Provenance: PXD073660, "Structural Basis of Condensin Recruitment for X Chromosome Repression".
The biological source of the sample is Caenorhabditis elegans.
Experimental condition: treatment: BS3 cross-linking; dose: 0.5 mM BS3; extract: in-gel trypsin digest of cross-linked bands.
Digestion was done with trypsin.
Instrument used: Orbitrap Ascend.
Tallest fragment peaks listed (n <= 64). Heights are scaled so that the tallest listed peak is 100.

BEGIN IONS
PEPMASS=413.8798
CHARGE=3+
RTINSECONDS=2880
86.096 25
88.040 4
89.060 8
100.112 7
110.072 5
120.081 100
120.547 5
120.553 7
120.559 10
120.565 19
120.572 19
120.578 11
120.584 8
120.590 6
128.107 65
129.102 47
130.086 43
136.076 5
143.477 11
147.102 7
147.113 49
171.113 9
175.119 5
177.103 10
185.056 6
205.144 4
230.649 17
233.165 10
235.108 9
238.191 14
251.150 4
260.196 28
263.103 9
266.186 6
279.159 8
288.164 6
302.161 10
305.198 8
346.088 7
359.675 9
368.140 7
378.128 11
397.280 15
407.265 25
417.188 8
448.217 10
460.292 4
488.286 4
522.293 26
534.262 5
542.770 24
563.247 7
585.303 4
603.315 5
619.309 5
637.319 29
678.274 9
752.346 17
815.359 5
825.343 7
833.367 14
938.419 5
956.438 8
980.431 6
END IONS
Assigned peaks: {"86.096": "immonium L/I", "88.040": "immonium D", "120.081": "immonium F", "128.107": "a1", "129.102": "y1-H2O", "130.086": "y1-NH3", "147.113": "y1", "171.113": "b3++", "235.108": "internal-FD-CO", "260.196": "y2", "263.103": "internal-FD", "266.186": "b2-H2O", "302.161": "b5++", "346.088": "internal-DDD", "359.675": "b6++", "378.128": "internal-FDD", "407.265": "y3", "417.188": "b7++", "448.217": "internal-KGFD", "460.292": "a4", "488.286": "b4", "522.293": "y4", "534.262": "y9-NH3++", "542.770": "y9++", "585.303": "b5-H2O", "603.315": "b5", "619.309": "y5-H2O", "637.319": "y5", "752.346": "y6", "815.359": "b7-H2O", "833.367": "b7", "938.419": "y8-H2O", "956.438": "y8", "980.431": "b8"}
Rank 1: (+42.01)-IKGFDDDFIK
ID confidence: 0.90
Mods: acetylation on the N-terminus
Calculated monoisotopic mass: 1238.6183 Da
Share of listed intensity explained: 71%
Cleavages seen: 9 of 9
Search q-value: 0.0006
From protein: Zinc finger protein sdc-3 (sdc-3, P34706)
Organism: Caenorhabditis elegans
Observed mass: 1238.618 Da
Order not fixed by the main ion series: none